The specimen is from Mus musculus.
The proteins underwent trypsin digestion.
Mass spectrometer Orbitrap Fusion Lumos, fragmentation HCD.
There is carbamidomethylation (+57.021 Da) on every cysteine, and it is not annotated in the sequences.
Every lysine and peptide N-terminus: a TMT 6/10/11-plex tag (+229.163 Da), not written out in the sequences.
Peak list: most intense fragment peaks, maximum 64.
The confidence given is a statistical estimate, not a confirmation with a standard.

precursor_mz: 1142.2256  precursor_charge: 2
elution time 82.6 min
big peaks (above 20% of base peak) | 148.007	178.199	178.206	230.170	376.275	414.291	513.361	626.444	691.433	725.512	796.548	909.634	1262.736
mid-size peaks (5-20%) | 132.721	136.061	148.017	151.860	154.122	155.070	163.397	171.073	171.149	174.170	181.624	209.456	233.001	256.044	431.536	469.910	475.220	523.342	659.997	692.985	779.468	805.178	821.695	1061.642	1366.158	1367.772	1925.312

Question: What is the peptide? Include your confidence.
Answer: LAVLVALIILEQSPAFK (very high, 99%)

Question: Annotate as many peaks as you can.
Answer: 376.275 is y1, 523.342 is y2, 691.433 is y4, 414.291 is b2, 513.361 is b3, 626.444 is b4, 725.512 is b5, 796.548 is b6, 909.634 is b7, 230.170 is cleaved tag

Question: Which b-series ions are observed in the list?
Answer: b2, b3, b4, b5, b6 and b7.

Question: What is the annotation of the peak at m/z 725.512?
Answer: That peak, m/z 725.512, is b5: the first 5 residues (LAVLV), charge 1+.

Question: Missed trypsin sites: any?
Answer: Missed sites: 0.